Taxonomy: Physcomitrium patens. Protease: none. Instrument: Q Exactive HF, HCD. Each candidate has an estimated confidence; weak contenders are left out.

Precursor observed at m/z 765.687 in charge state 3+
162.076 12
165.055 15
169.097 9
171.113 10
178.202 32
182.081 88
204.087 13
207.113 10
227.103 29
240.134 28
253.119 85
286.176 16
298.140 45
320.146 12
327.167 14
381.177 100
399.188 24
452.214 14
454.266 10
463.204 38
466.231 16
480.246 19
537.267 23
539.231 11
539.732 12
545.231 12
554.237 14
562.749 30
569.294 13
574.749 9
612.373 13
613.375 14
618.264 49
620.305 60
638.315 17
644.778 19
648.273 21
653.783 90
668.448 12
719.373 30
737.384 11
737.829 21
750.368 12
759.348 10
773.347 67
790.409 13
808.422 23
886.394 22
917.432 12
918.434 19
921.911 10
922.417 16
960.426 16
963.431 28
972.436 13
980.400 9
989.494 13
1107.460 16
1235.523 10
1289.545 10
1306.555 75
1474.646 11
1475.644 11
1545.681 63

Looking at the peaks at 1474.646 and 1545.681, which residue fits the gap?
It works out to 71.035, which fits alanine (A) (residue mass 71.037).

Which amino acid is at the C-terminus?
Tyrosine, symbol Y.

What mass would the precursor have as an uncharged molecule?
With 1.00728 as the proton mass, (m/z − 1.00728) × 3 = 2294.039 Da.

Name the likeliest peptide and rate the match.
TGPASKDDSTM[+15.9949]QAPAAPEATVAY (99%)

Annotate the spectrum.
int(PA) = 169.097; int(VA) = 171.113; y1 = 182.081; int(PE) = 227.103; int(APA) = 240.134; y2 = 253.119; int(APE) = 298.140; b4 = 327.167; int(PEAT) = 399.188; int(PAAPE) = 466.231; int(PAAPEA) = 537.267; b11-H2O²⁺ = 545.231; b11²⁺ = 554.237; int(PEATVA) = 569.294; b12²⁺ = 618.264; b13-H2O²⁺ = 644.778; b13²⁺ = 653.783; b15²⁺ = 737.829; y7 = 750.368; b16²⁺ = 773.347; b18²⁺ = 886.394; b19²⁺ = 921.911; b19²⁺ iso1 = 922.417; b10 = 960.426; b20-H2O²⁺ = 963.431; b20²⁺ = 972.436; y10 = 989.494; b11 = 1107.460; b12 = 1235.523; b13 = 1306.555; b15 = 1474.646; b15 iso1 = 1475.644; b16 = 1545.681

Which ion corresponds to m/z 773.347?
That peak, m/z 773.347, is b16²⁺: the first 16 residues (TGPASKDDSTMQAPAA), charge 2+.

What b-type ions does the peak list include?
b4, b10, b11, b12, b13, b15, b16, b18, b19 and b20.

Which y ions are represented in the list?
y1, y2, y7 and y10.